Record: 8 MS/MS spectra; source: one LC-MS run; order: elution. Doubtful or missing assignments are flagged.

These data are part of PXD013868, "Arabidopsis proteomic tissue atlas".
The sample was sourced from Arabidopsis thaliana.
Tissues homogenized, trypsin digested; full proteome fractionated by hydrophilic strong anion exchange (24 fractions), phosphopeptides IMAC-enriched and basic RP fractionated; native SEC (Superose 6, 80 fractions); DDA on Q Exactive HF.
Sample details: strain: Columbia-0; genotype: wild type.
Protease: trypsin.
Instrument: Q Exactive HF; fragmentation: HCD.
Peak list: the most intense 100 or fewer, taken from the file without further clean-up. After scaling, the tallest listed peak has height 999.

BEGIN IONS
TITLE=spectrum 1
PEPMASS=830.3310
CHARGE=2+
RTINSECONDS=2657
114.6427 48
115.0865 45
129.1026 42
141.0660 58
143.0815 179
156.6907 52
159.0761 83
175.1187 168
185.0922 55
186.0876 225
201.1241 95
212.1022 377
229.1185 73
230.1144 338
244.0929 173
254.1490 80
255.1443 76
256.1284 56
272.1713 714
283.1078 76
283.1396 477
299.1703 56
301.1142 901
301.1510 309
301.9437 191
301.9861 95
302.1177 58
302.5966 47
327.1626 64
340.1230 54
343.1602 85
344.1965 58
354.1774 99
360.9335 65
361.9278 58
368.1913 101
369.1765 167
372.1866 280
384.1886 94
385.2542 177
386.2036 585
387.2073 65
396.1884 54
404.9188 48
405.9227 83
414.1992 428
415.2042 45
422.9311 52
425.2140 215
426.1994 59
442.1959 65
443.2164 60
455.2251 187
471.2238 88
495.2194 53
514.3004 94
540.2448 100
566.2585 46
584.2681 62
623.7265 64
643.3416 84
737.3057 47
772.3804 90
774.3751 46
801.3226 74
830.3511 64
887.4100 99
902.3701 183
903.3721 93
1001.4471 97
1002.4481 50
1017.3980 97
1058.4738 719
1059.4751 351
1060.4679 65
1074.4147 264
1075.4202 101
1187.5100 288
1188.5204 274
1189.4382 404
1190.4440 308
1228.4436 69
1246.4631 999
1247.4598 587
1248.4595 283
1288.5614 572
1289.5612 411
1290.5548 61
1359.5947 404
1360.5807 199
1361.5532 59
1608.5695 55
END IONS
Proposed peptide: GGADLGN[Deamidated]GDTTC[Carbamidomethyl]DSYR [0.40]
Fragment matches: y11 at 1246.4631, b4 at 301.1142, y11 isotope at 1247.4598, a5 at 386.2036, b5 at 414.1992, y10 at 1189.4382, y10 isotope at 1190.4440, y11 2nd isotope at 1248.4595, y9 at 1074.4147, b3 at 186.0876, y3 at 425.2140, y7 at 902.3701, GAD internal at 244.0929, y1 at 175.1187, y9 isotope at 1075.4202, y4 at 540.2448, y8 at 1017.3980, y7 isotope at 903.3721, b6 at 471.2238, LGN[Deamidated]G internal at 343.1602, b4-18 at 283.1078, y6 at 801.3226, y11-18 at 1228.4436, a5 isotope at 387.2073, y11^2 at 623.7265, b5-18 at 396.1884, b5 isotope at 415.2042

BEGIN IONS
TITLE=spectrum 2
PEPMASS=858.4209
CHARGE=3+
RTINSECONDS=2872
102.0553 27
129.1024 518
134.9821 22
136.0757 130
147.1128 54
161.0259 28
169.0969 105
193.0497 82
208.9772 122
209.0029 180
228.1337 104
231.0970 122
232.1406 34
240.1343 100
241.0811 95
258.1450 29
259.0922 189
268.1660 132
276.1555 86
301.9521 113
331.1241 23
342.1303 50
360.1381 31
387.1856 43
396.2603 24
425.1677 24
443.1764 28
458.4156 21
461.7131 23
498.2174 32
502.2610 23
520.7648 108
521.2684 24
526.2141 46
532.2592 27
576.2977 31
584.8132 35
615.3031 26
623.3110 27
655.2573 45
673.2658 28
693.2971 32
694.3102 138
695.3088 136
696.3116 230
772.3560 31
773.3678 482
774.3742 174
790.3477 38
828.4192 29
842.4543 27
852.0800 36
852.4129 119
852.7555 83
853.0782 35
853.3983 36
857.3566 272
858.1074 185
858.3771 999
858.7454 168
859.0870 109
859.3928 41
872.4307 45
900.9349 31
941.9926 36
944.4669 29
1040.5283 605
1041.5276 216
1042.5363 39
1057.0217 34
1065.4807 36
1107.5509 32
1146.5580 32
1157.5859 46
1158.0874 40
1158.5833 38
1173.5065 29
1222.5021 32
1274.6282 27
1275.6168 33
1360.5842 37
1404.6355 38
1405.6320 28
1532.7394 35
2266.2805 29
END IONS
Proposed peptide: EETTTEVKVEEEKPAVPAAEEEK with an M+1 precursor [0.99]
Molecular formula: C109H178N26O45
Calculated mass: 2571.2439 Da
Backbone bonds with an ion: 10 of 22
Fragment matches: y10 at 1040.5283, y1-18 at 129.1024, y7 at 773.3678, y10 isotope at 1041.5276, b2 at 259.0922, y7 isotope at 774.3742, b12-17^2 at 694.3102, PAV internal at 268.1660, a2 at 231.0970, precursor-17^3 at 852.4129, y10^2 at 520.7648, PA internal at 169.0969, PAA internal at 240.1343, b2-18 at 241.0811, y2 at 276.1555, y1 at 147.1128, b3-18 at 342.1303, y21^2 at 1157.5859, y8 at 872.4307, y7^2 at 387.1856, y21^2 isotope at 1158.0874, y10 2nd isotope at 1042.5363, b7 at 790.3477, b12 at 1404.6355, y21^2 2nd isotope at 1158.5833, precursor-18^3 at 852.0800, b13 at 1532.7394, y11^2 at 584.8132, b10 at 1146.5580, PAAEE internal at 498.2174, b3 at 360.1381, y11-17^2 at 576.2977, y2-18 at 258.1450, b12 isotope at 1405.6320, b4-18 at 443.1764, b6-18 at 673.2658, a1 at 102.0553, KPAV internal at 396.2603, y10^2 isotope at 521.2684

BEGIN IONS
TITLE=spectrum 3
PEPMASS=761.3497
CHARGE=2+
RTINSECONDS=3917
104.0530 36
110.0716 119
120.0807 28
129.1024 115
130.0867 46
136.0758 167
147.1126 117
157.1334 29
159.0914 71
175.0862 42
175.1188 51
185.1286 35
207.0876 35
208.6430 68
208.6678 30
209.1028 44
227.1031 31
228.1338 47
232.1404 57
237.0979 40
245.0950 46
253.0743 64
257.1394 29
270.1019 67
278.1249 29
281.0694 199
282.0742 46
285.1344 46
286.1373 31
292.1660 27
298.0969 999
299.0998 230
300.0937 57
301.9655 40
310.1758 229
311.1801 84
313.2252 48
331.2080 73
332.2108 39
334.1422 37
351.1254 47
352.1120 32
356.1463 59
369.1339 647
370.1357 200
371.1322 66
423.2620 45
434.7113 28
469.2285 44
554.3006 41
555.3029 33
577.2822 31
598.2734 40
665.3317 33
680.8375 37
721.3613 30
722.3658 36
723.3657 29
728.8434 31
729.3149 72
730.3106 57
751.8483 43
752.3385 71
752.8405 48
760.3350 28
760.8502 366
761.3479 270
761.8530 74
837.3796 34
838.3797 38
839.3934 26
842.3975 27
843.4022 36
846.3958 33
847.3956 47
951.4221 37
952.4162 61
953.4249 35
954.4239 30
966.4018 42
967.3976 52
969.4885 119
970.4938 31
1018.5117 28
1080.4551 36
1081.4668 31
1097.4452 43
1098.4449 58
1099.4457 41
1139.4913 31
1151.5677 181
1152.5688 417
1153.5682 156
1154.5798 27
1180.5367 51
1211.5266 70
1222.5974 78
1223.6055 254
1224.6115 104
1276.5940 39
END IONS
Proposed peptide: C[Carbamidomethyl]HAPEEIEMIYK with an M+2 precursor [0.99]
Molecular formula: C66H102N16O21S2
Calculated mass: 1518.6847 Da
Backbone bonds with an ion: 6 of 11
Fragment matches: b2 at 298.0969, b3 at 369.1339, y9 isotope at 1152.5688, y10 isotope at 1223.6055, b2 isotope at 299.0998, y2 at 310.1758, b3 isotope at 370.1357, y9 at 1151.5677, Imm-Y at 136.0758, y9 2nd isotope at 1153.5682, Imm-H at 110.0716, y1 at 147.1126, y1-18 at 129.1024, y10 2nd isotope at 1224.6115, y2 isotope at 311.1801, y10 at 1222.5974, PEEIEM internal at 729.3149, a2 at 270.1019, PEE internal at 356.1463, b9 isotope at 1098.4449, b8 isotope at 967.3976, b3-18 at 351.1254, y1-17 at 130.0867, y3 at 423.2620, PEEI internal at 469.2285, HA internal at 209.1028, b9 at 1097.4452, b8 at 966.4018, b9 2nd isotope at 1099.4457, y4 at 554.3006, PEEIE internal at 598.2734, Imm-M at 104.0530, y5-18 at 665.3317, y4 isotope at 555.3029, PE internal at 227.1031, y2-18 at 292.1660, y9 3rd isotope at 1154.5798

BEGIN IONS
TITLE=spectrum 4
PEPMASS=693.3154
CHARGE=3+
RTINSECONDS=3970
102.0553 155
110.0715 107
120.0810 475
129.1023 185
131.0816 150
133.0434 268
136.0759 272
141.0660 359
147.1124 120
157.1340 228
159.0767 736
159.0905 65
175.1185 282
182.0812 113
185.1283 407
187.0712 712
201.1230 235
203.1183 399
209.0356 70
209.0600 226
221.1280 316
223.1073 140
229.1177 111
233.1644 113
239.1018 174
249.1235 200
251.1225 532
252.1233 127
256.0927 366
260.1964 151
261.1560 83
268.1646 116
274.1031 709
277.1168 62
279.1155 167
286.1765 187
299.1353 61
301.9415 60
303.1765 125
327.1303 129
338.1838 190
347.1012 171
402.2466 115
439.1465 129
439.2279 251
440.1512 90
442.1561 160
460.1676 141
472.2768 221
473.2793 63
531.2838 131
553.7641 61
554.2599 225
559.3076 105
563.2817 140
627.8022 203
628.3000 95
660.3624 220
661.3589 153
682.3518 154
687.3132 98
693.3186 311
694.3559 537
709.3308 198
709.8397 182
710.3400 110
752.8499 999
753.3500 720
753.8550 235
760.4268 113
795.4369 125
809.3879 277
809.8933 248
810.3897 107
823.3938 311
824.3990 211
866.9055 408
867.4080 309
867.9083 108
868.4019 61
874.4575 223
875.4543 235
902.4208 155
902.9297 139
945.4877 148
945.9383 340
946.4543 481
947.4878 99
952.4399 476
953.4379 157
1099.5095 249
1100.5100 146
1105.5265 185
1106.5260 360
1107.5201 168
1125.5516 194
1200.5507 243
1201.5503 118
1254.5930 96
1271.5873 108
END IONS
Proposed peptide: GESADISYESNEIKDYTR with an M+1 precursor [0.99]
Molecular formula: C87H133N23O36
Calculated mass: 2075.9284 Da
Backbone bonds with an ion: 13 of 17
Fragment matches: y12^2 at 752.8499, a2 at 159.0767, y12^2 isotope at 753.3500, b2 at 187.0712, b3 at 274.1031, y14^2 at 866.9055, b3-18 at 256.0927, y16^2 at 945.9383, y14^2 isotope at 867.4080, y1 at 175.1185, y13^2 at 809.3879, Imm-Y at 136.0759, y3 at 439.2279, y13^2 isotope at 809.8933, y12^2 2nd isotope at 753.8550, y4 at 554.2599, y10^2 at 627.8022, y11^2 at 709.3308, y9 at 1125.5516, b5-18 at 442.1561, Imm-E at 102.0553, y15^2 at 902.4208, y5 at 682.3518, b5 at 460.1676, y9^2 at 563.2817, y15^2 isotope at 902.9297, b4-18 at 327.1303, y6 at 795.4369, y14^2 2nd isotope at 867.9083, y13^2 2nd isotope at 810.3897, precursor-17^3 at 687.3132, y10 at 1254.5930, y10^2 isotope at 628.3000

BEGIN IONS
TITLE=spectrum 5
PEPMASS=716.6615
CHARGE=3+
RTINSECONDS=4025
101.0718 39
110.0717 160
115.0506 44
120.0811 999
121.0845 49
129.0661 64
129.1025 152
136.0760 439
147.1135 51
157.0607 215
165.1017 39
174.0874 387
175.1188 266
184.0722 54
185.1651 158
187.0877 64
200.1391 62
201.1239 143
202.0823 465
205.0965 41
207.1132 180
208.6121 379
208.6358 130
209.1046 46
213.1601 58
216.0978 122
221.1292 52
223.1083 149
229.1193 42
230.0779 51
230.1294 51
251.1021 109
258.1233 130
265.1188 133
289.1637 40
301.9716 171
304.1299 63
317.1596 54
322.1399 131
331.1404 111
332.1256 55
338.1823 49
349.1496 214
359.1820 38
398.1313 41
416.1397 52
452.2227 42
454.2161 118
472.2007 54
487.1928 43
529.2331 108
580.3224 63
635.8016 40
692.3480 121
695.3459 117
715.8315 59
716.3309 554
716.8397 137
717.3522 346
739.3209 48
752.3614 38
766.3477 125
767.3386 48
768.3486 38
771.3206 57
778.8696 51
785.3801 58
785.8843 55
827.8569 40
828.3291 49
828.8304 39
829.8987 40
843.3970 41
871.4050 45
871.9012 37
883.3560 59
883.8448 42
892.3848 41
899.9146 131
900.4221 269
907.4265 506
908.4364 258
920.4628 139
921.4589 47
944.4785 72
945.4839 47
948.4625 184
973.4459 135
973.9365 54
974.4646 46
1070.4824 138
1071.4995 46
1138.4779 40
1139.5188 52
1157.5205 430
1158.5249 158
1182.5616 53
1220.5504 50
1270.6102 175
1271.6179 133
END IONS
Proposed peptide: NSFGGDGEIISYPDDKYNR with an M+1 precursor [0.99]
Molecular formula: C93H135N25O34
Calculated mass: 2145.9603 Da
Backbone bonds with an ion: 14 of 18
Fragment matches: Imm-F at 120.0811, precursor^3 at 716.3309, y7 at 907.4265, b2 at 202.0823, Imm-Y at 136.0760, y9 at 1157.5205, a2 at 174.0874, y16^2 isotope at 900.4221, y1 at 175.1188, y7 isotope at 908.4364, b3 at 349.1496, y10 at 1270.6102, y9 isotope at 1158.5249, SY-28 internal at 223.1083, IS internal at 201.1239, y8 at 1070.4824, y17^2 at 973.4459, y10 isotope at 1271.6179, y16^2 at 899.9146, y11^2 at 692.3480, y7^2 at 454.2161, y5 at 695.3459, b3-18 at 331.1404, SY internal at 251.1021, y4 at 580.3224, y13^2 at 785.3801, y13^2 isotope at 785.8843, b3-17 at 332.1256, b2-18 at 184.0722, y9-18 at 1139.5188, GGD internal at 230.0779, Imm-F isotope at 121.0845, y15^2 at 871.4050, GG internal at 115.0506, y3 at 452.2227, FG internal at 205.0965, y2 at 289.1637, y10^2 at 635.8016, y15^2 isotope at 871.9012

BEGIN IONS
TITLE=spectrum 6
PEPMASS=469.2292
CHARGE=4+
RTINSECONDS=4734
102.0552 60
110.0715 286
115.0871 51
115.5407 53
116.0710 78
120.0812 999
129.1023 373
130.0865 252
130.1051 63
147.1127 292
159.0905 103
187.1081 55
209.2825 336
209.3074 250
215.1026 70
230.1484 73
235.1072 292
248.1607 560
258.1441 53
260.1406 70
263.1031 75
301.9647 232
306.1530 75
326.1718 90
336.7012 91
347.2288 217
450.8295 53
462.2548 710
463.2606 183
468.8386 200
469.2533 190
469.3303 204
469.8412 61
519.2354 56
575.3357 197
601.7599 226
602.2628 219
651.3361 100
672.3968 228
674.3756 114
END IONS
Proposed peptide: PAHEDKFDFDPLDVTK [0.90]
Molecular formula: C85H124N20O28
Calculated mass: 1872.8894 Da
Backbone bonds with an ion: 7 of 15
Fragment matches: Imm-F at 120.0812, y4 at 462.2548, y2 at 248.1607, y1-18 at 129.1023, FD-28 internal at 235.1072, y1 at 147.1127, Imm-H at 110.0715, y1-17 at 130.0865, y6 at 672.3968, b10^2 at 601.7599, b10^2 isotope at 602.2628, y3 at 347.2288, y5 at 575.3357, y4 isotope at 463.2606, y6^2 at 336.7012, DPL internal at 326.1718, y2-17^2 at 116.0710, FD internal at 263.1031, b3 at 306.1530, y2-18 at 230.1484, DV internal at 215.1026, y1-18 isotope at 130.1051, Imm-E at 102.0552, DV-28 internal at 187.1081

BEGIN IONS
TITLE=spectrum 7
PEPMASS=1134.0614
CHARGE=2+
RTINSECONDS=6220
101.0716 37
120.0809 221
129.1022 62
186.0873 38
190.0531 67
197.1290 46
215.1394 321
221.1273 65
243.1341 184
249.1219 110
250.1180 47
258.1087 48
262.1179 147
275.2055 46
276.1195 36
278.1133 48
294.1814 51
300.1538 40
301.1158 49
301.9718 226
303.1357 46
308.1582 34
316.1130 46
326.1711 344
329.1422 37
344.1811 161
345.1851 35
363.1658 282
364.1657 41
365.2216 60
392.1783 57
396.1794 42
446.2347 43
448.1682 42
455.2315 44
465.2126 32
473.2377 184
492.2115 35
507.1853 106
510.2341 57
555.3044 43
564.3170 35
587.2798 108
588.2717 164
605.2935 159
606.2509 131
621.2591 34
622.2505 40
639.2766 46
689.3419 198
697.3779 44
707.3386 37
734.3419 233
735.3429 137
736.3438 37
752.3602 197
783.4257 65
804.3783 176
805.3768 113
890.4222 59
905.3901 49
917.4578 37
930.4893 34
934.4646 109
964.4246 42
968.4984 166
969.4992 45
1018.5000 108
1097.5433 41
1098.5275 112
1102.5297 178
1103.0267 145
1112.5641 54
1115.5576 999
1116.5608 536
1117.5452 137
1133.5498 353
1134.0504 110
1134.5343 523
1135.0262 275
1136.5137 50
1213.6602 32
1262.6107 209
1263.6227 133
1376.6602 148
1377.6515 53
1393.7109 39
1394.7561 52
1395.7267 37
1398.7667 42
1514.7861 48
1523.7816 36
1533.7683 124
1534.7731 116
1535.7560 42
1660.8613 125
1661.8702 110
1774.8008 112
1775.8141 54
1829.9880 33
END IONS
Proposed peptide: NYDNVFDANYDTLVYALKK with an M+1 precursor [0.70]
Fragment matches: precursor^2 at 1133.5498, Imm-F at 120.0809, b5 at 606.2509, y14 at 1660.8613, y14 isotope at 1661.8702, precursor^2 isotope at 1134.0504, b4 at 507.1853, y1-18 at 129.1022, b2 at 278.1133, a2 at 250.1180, y2 at 275.2055, y12 at 1398.7667, y10 at 1213.6602

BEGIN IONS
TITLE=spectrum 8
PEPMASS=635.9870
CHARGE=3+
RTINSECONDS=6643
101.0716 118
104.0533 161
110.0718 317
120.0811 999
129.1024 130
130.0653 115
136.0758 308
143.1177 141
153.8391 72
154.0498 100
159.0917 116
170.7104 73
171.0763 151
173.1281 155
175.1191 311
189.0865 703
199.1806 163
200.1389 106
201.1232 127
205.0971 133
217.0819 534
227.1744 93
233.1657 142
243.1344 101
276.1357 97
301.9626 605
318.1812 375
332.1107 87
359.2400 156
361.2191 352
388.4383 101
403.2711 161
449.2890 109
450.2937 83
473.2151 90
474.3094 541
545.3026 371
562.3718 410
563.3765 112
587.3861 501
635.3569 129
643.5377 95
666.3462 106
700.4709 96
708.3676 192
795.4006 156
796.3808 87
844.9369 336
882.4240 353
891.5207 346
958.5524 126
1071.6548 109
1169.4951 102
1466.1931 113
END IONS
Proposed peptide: SEDM[Oxidation]FAHIEEILISVR with an M+1 precursor [0.98]
Molecular formula: C83H133N21O28S
Calculated mass: 1903.9350 Da
Backbone bonds with an ion: 8 of 15
Fragment matches: Imm-F at 120.0811, a2 at 189.0865, y4 at 474.3094, b2 at 217.0819, y5 at 587.3861, y3 at 361.2191, y14^2 at 844.9369, Imm-H at 110.0718, y1 at 175.1191, IL-28 internal at 199.1806, Imm-M at 104.0533, IS-28 internal at 173.1281, IS internal at 201.1232, y8 at 958.5524, IE internal at 243.1344, y6 at 700.4709, IL internal at 227.1744, b3 at 332.1107